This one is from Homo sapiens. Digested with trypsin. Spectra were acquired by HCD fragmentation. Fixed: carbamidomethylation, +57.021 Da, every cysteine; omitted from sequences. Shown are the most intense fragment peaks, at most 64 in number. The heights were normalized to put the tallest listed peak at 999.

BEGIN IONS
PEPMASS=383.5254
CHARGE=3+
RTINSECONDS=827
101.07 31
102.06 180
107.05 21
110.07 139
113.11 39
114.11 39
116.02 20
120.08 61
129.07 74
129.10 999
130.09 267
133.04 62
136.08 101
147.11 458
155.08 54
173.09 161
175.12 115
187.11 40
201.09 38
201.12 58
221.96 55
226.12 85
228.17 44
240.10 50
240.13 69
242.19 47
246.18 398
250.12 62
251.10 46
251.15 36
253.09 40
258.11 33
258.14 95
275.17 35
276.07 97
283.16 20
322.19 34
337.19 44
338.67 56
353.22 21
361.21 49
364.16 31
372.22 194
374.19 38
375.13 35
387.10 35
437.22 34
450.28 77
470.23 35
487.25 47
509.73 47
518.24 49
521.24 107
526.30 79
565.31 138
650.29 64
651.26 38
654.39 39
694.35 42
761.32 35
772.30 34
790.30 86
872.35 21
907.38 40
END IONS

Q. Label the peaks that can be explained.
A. 147.11 y1 +K | 246.18 y2 +V | 361.21 y3 +D | 521.24 y4 +C | 650.29 y5 +E | 907.38 y7 +EQ | 518.24 y8(2+) +K | 242.19 b2 +LK | 129.10 y1-H2O | 130.09 y1-NH3 | 228.17 y2-H2O | 761.32 y6-NH3 | 509.73 y8-NH3(2+) | 353.22 b3-H2O | 375.13 int CDV | 101.07 immonium Q | 102.06 immonium E | 133.04 immonium C(cam)

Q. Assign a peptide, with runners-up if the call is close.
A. LKEQECDVK
Assignment confidence: 99%

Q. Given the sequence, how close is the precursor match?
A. Calculated m/z: 383.5254; error: 0.0 ppm.

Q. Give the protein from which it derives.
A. Arginase-1 (ARG1, P05089), residues 40 to 48.

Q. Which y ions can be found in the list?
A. y1, y2, y3, y4, y5, y7 and y8.